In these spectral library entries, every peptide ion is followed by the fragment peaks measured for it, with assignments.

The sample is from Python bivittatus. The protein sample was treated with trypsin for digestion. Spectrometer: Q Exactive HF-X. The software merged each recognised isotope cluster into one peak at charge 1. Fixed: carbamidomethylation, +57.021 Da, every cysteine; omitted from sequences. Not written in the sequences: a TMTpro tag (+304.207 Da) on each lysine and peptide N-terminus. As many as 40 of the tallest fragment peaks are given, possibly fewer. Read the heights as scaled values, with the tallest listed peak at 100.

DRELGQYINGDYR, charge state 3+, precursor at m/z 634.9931
110.072   12.06
136.076   19.62 [imm Y]
158.092   6.23 [y1-NH3]
175.119   21.86 [y1]
206.092   4.31
230.170   5.19
305.215   3.99 [tag ion]
321.156   8.87 [y2-NH3]
323.225   9.73
338.182   100.00 [y2]
420.242   5.59 [b1]
451.320   6.53
530.305   9.61
533.325   5.08
624.274   5.59 [y5]
628.338   4.74
645.331   11.18
646.410   11.56
688.359   7.20 [b3-NH3]
737.358   5.20 [y6]
744.400   6.70
935.500   4.02
1003.548   6.62 [b6]
1085.501   5.19 [y9]
1138.617   7.57 [a7]
1146.558   4.39
1166.612   17.47 [b7]
1237.649   5.90
1251.790   5.70
1269.795   4.46
1302.694   7.78
1366.691   13.37
1405.653   10.88
1410.669   20.04
1484.732   5.76
1566.791   22.47
1729.816   7.78
1742.822   12.32
1746.840   24.99
1903.965   16.00
How sure: 99%

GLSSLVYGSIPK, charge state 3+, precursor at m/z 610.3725
110.072   5.13
120.081   1.59
136.076   25.46 [imm Y]
159.092   4.78
173.128   1.30
209.556   2.14
221.092   2.67 [int. YG]
230.170   3.34
233.180   1.55
235.144   1.48 [int. VY-CO]
263.138   1.56 [int. VY]
273.087   1.66
290.113   11.33 [int. YGS-H2O]
305.214   5.54 [tag ion]
308.124   2.34 [int. YGS]
323.225   2.15
362.236   1.76 [b1]
388.288   4.28
451.320   19.04 [y1]
475.319   3.55 [b2]
548.372   100.00 [y2]
562.352   4.21 [b3]
564.405   1.48
583.304   2.26
606.305   2.23
613.362   3.90
621.425   1.46
631.373   15.45 [b4-H2O]
649.383   24.05 [b4]
661.456   1.43 [y3]
734.472   5.83 [a5]
735.347   1.82
744.457   13.92 [b5-H2O]
762.467   48.85 [b5]
806.513   1.28
861.536   44.65 [b6]
864.390   4.22
1024.598   3.42 [b7]
1150.642   16.69 [b9-H2O]
1168.647   2.10 [b9]
How sure: 99%